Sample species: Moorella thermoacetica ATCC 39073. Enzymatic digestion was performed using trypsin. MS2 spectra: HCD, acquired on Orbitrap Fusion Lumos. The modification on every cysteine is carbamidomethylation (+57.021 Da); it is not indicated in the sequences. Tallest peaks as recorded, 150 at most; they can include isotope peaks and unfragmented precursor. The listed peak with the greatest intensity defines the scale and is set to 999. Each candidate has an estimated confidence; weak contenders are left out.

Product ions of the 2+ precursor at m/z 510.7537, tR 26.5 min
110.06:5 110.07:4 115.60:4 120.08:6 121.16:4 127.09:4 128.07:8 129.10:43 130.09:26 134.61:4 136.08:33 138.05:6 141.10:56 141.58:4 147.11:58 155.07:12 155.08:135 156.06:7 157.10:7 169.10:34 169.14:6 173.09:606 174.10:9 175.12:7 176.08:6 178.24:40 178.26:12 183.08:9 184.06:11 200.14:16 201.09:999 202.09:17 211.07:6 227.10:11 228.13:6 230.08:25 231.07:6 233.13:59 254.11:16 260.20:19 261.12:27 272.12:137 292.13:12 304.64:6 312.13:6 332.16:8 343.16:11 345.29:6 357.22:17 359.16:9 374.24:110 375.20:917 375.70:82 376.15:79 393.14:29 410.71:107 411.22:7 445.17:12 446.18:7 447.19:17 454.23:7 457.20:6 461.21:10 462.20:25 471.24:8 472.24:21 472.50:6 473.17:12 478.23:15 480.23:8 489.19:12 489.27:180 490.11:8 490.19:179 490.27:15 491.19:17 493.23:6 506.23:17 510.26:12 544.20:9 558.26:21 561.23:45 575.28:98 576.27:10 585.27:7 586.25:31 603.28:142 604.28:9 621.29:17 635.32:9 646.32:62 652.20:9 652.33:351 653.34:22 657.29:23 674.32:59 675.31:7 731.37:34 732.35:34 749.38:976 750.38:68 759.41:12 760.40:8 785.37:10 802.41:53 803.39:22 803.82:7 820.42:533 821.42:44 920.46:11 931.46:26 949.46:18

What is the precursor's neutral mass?
Using (m/z − 1.00728) × 2, the mass is 1019.493 Da.

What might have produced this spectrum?
- AEAPYDNIK [99%]

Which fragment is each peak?
- 129.10: y1-H2O
- 130.09: y1-NH3
- 136.08: Imm-Y
- 141.10: int. AP-CO
- 147.11: y1
- 169.10: int. AP
- 173.09: a2
- 174.10: a2 isotope
- 183.08: b2-H2O
- 200.14: int. NI-CO
- 201.09: b2
- 202.09: b2 isotope
- 228.13: int. NI
- 230.08: int. DN
- 233.13: int. PY-CO
- 254.11: b3-H2O
- 260.20: y2
- 261.12: int. PY
- 272.12: b3
- 332.16: int. APY
- 343.16: int. DNI
- 357.22: y3-NH3
- 374.24: y3
- 375.20: y6 2+
- 375.70: y6 2+ isotope
- 376.15: int. PYD
- 393.14: int. YDN
- 410.71: y7 2+
- 411.22: y7 2+ isotope
- 447.19: int. APYD
- 461.21: int. EAPY
- 472.24: y4-NH3
- 489.27: y4
- 490.19: int. PYDN
- 490.27: y4 isotope
- 603.28: int. PYDNI
- 604.28: int. PYDNI isotope
- 652.33: y5
- 653.34: y5 isotope
- 731.37: y6-H2O
- 732.35: y6-NH3
- 749.38: y6
- 750.38: y6 isotope
- 802.41: y7-H2O
- 803.39: y7-NH3
- 820.42: y7
- 821.42: y7 isotope
- 931.46: y8-H2O
- 949.46: y8